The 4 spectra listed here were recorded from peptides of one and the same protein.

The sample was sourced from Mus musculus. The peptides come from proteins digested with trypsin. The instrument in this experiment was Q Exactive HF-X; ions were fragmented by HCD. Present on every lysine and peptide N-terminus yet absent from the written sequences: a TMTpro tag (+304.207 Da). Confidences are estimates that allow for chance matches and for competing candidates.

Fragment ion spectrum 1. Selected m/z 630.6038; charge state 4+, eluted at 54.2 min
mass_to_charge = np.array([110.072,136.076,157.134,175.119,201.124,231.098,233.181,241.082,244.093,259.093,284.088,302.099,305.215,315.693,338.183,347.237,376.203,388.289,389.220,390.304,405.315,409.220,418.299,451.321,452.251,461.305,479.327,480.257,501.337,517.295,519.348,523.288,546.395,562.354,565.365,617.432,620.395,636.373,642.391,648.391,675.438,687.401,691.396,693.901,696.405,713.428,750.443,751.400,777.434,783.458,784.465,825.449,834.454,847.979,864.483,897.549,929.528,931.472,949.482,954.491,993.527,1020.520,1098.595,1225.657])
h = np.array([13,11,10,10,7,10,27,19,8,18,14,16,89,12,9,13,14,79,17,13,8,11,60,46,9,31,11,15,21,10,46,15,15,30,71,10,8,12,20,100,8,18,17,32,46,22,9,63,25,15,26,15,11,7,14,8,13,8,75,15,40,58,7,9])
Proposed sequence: LTEEGDALKEEMNK (high)
Marked peaks:
231.098	internal TE
241.082	internal EE-H2O
244.093	internal GDA
259.093	internal EE
284.088	internal EGD-H2O
302.099	internal EGD
305.215	tag ion
390.304	a(1)
418.299	b(1)
451.321	y(1)
501.337	b(2)-H2O
519.348	b(2)
546.395	internal LK
562.354	internal KE
565.365	y(2)
617.432	internal ALK
620.395	a(3)
648.391	b(3)
675.438	internal LKE
691.396	internal KEE
693.901	y(6)^2+
696.405	y(3)
750.443	y(7)^2+
777.434	b(4)
783.458	b(9)^2+
825.449	y(4)
834.454	b(5)
847.979	b(10)^2+
931.472	b(6)-H2O
949.482	b(6)
954.491	y(5)
1020.520	b(7)

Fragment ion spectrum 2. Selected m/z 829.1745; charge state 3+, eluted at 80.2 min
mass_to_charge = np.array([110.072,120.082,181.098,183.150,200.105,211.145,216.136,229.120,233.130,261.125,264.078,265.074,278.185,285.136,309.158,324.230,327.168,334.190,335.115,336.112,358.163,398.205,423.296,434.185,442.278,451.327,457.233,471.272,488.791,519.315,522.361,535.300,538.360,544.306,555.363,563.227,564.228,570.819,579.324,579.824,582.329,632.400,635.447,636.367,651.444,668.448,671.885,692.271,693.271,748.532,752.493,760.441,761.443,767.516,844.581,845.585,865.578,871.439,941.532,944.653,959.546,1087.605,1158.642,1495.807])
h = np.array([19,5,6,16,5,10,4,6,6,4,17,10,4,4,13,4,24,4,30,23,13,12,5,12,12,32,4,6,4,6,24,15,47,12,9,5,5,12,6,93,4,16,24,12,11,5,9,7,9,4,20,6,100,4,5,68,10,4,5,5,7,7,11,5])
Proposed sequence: DVLEPTQALAAGAVPILAK (high)
Marked peaks:
200.105	internal AAG
309.158	internal PTQ-H2O
324.230	internal PIL
327.168	internal PTQ
398.205	internal PTQA
423.296	y(5)^2+
451.327	y(1)
519.315	b(2)
522.361	y(2)
582.329	internal PTQALA
632.400	b(3)
635.447	y(3)
748.532	y(4)
761.443	b(4)
845.585	y(5)
941.532	b(6)-H2O
944.653	y(6)
959.546	b(6)
1087.605	b(7)
1158.642	b(8)

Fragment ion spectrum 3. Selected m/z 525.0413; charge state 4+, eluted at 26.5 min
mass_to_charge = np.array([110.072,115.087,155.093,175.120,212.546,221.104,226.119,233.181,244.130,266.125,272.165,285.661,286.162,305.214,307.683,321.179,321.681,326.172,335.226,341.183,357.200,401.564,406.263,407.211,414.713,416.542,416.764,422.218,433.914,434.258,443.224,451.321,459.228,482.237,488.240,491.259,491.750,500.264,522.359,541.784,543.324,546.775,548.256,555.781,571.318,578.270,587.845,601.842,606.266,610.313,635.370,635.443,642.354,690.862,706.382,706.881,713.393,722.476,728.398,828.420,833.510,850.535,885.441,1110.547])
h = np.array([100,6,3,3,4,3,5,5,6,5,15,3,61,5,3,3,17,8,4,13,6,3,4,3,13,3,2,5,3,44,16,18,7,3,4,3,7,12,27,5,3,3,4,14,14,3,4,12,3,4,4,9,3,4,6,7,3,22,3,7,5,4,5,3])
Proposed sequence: EHAADGPQHQSLAK (high)
Marked peaks:
110.072	imm H
226.119	internal PQ
266.125	internal QH
286.162	b(2)^2+
305.214	tag ion
321.681	b(3)^2+
357.200	b(4)^2+
406.263	a(1)
414.713	b(5)^2+
416.542	b(9)^3+
416.764	y(5)-H2O^2+
434.258	b(1)
443.224	b(6)^2+
451.321	y(1)
459.228	b(10)^3+
488.240	b(11)^3+
491.750	b(7)^2+
522.359	y(2)
543.324	a(2)
546.775	b(8)-H2O^2+
555.781	b(8)^2+
571.318	b(2)
578.270	internal PQHQS
635.370	y(9)^2+
635.443	y(3)
642.354	b(3)
713.393	b(4)
722.476	y(4)
728.398	y(11)^2+
828.420	b(5)
833.510	y(5)-NH3
850.535	y(5)
885.441	b(6)
1110.547	b(8)

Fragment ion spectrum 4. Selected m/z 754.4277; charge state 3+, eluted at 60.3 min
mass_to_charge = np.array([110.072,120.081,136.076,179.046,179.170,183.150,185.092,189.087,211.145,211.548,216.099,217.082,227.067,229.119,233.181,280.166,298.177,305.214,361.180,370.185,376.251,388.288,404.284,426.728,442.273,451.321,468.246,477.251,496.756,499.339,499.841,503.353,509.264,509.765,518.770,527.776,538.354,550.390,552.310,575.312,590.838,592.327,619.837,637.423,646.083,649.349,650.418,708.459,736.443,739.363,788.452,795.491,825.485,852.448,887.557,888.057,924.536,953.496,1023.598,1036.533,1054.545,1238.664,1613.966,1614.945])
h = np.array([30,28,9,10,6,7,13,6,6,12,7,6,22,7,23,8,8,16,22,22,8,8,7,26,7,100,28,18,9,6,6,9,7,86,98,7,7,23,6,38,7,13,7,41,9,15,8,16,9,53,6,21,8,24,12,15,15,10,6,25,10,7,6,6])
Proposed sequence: ASEM[+15.9949]ITTLAVESASVK (high)
Marked peaks:
305.214	tag ion
376.251	b(1)
451.321	y(1)
550.390	y(2)
592.327	b(3)
637.423	y(3)
708.459	y(4)
739.363	b(4)
788.452	b(5)-CH4SO
795.491	y(5)
852.448	b(5)
924.536	y(6)
953.496	b(6)
1023.598	y(7)
1036.533	b(7)-H2O
1054.545	b(7)
1238.664	b(9)

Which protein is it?
A-kinase anchor protein 12 (Akap12, Q9WTQ5).